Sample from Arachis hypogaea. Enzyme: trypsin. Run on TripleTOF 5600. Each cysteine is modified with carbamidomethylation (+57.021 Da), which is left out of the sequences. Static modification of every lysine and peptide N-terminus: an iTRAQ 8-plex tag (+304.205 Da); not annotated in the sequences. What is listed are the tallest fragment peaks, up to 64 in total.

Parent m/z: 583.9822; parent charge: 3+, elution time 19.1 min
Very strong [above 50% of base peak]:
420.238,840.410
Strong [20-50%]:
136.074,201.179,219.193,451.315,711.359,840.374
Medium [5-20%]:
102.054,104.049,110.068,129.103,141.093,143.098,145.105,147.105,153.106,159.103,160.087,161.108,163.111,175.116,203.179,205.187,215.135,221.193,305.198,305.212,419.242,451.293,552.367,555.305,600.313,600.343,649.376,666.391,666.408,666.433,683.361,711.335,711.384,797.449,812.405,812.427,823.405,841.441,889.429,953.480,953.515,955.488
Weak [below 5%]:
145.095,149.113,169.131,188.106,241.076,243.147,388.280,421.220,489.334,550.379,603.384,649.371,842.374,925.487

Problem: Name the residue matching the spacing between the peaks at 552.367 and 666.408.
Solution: A residue mass of 114.043, that of asparagine (N), matches the observed gap of 114.041.

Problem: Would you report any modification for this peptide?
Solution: Negative.

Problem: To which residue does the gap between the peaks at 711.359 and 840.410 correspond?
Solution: The residue matching the gap of 129.051 is glutamate (E), residue mass 129.043.

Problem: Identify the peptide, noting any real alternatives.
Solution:
1. DYQELMNTK | almost certain

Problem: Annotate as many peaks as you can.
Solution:
102.054 → E immonium
136.074 → Y immonium
305.212 → intact tag
420.238 → b1
451.315 → y1
552.367 → y2
555.305 → a2
649.376 → y3-NH3
666.408 → y3
683.361 → a3
711.359 → b3
797.449 → y4
812.405 → a4
840.410 → b4
925.487 → a5
953.480 → b5

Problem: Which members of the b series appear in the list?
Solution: b1, b3, b4 and b5.